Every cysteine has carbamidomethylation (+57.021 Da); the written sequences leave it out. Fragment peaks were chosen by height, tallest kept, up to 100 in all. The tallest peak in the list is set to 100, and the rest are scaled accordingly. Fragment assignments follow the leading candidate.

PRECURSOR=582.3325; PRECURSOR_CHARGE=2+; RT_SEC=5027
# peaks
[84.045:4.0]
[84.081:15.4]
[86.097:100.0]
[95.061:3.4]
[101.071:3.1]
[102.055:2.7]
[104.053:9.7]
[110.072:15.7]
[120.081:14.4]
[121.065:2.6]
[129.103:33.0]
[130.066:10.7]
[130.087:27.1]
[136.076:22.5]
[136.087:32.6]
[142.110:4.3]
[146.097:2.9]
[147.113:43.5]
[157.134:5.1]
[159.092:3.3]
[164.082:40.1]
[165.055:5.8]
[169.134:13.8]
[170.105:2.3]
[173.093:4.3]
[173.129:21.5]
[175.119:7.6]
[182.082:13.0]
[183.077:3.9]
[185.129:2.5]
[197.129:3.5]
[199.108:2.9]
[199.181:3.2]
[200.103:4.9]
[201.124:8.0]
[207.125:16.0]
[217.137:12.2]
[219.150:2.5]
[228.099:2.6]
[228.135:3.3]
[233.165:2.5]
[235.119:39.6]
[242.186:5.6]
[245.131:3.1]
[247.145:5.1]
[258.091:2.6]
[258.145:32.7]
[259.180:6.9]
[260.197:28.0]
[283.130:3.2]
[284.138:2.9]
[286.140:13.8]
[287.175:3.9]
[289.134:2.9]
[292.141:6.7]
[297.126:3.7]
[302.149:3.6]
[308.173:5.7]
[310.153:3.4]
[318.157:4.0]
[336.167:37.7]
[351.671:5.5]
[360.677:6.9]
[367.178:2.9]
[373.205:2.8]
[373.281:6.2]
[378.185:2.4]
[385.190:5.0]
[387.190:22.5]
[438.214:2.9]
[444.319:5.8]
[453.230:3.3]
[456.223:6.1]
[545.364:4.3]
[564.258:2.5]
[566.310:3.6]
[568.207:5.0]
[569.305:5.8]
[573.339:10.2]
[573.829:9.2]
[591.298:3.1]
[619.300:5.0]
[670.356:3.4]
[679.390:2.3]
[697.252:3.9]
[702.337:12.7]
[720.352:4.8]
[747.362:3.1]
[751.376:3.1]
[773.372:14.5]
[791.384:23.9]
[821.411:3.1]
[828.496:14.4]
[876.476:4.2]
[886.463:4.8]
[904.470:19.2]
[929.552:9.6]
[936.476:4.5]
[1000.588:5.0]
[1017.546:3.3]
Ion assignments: 84.081 -> immonium K-NH3, 86.097 -> immonium L/I, 110.072 -> immonium H, 129.103 -> y1-H2O, 130.087 -> y1-NH3, 136.087 -> a1, 147.113 -> y1, 157.134 -> internal AL-CO, 159.092 -> immonium W, 164.082 -> b1, 173.093 -> internal AT, 185.129 -> internal AL, 199.108 -> internal TP, 207.125 -> a2, 235.119 -> b2, 242.186 -> y2-H2O, 260.197 -> y2, 284.138 -> internal PW, 308.173 -> a3, 310.153 -> b5²⁺, 318.157 -> b3-H2O, 336.167 -> b3, 351.671 -> b6-H2O²⁺, 360.677 -> b6²⁺, 367.178 -> internal TPW-H2O, 373.281 -> y3, 385.190 -> internal TPW, 387.190 -> b7-H2O²⁺, 444.319 -> y4, 456.223 -> internal ATPW, 545.364 -> y5, 569.305 -> internal PWTAL, 619.300 -> b5, 702.337 -> b6-H2O, 720.352 -> b6, 773.372 -> b7-H2O, 791.384 -> b7, 828.496 -> y7, 876.476 -> a8, 886.463 -> b8-H2O, 904.470 -> b8, 929.552 -> y8, 1000.588 -> y9, 1017.546 -> b9
Peptide call: (+26.02)-HATPWTALLK
Confidence: medium
Neutral mass: 1162.650 Da

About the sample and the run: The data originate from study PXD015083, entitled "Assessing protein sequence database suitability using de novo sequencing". The sample: organism: Leucoraja erinacea (little skate); material: ampullae of Lorenzini hydrogel; extract: tryptic digest, MCX solid phase extraction. enzyme=trypsin. Fragmentation was done with HCD.